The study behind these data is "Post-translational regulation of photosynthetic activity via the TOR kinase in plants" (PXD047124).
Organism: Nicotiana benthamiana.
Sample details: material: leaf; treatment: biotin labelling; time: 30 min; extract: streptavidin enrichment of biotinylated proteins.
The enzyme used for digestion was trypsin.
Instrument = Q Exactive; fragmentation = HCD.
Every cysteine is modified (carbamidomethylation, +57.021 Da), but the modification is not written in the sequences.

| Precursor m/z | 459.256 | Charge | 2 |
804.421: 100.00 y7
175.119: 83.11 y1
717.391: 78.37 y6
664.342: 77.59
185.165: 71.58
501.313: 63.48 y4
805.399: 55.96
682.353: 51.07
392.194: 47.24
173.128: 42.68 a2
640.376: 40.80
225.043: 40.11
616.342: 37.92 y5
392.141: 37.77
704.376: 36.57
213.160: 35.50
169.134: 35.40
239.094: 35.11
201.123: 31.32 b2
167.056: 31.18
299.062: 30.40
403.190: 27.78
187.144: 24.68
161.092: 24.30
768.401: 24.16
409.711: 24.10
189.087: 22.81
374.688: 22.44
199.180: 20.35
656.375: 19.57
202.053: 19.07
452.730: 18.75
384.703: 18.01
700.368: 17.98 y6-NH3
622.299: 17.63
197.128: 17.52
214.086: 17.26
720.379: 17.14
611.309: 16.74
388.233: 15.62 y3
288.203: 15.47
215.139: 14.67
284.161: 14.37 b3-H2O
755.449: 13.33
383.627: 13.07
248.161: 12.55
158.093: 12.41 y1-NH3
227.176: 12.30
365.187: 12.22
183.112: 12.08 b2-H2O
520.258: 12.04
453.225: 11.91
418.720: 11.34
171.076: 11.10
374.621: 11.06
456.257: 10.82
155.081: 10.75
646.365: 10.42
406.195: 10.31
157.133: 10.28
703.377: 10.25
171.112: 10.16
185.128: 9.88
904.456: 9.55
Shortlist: {"LSTDLNVR": "confident"}
Chemical formula: C38H68N12O14
Calculated mass: 916.4978 Da
Matched intensity: 29%